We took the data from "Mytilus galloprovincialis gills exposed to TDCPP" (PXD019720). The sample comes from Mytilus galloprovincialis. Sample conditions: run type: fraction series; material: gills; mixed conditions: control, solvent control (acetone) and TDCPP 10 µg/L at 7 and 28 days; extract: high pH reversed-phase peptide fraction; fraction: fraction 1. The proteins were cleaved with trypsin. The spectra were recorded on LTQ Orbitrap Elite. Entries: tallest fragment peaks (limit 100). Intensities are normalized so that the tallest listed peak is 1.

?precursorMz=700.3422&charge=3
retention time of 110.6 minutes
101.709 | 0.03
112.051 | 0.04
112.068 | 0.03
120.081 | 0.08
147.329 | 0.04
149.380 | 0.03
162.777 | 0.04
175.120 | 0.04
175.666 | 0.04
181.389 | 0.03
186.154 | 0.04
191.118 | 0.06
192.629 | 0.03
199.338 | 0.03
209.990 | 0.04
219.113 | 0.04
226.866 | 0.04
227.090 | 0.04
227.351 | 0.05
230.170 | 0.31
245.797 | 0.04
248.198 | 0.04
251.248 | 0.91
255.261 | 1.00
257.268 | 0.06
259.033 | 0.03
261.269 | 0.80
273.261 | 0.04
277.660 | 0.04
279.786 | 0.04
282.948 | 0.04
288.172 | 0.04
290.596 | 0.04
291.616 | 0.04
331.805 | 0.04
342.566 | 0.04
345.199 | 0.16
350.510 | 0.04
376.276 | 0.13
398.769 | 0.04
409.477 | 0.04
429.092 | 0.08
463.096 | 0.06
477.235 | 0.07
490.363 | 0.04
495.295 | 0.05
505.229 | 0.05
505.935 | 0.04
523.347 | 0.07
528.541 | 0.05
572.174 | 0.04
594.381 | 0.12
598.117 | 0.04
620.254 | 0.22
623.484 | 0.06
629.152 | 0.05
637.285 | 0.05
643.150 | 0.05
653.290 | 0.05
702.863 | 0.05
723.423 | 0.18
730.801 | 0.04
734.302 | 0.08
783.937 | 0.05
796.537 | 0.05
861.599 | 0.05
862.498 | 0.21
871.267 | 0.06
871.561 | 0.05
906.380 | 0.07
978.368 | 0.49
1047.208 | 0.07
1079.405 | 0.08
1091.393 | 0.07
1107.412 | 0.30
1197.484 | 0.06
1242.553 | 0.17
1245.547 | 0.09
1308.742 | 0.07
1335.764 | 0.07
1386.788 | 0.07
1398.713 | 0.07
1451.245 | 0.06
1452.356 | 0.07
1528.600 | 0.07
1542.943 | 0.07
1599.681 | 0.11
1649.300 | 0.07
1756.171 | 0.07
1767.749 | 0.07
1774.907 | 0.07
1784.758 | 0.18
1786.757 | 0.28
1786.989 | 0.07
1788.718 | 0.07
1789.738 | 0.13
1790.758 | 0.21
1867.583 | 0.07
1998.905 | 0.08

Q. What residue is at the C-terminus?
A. It is lysine (K).

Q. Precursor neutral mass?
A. Mass (neutral) 2098.005 Da, computed as (m/z − 1.00728) × 3.

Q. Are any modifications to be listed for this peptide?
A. Affirmative: a TMT 6/10/11-plex tag on the N-terminus, carbamidomethylation on C2 and a TMT 6/10/11-plex tag on K13.

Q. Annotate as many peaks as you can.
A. 376.276: y1 | 523.347: y2 | 594.381: y3 | 723.423: y4 | 345.199: b1 | 505.229: b2 | 620.254: b3 | 734.302: b4 | 978.368: b6 | 1107.412: b7 | 862.498: y5-NH3 | 477.235: a2 | 120.081: F immonium | 230.170: tag ion

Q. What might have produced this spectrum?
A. [TMT6plex]-DC[Carbamidomethyl]DNEDELREAFK[TMT6plex]
Chance of being right: 99%
Also possible: none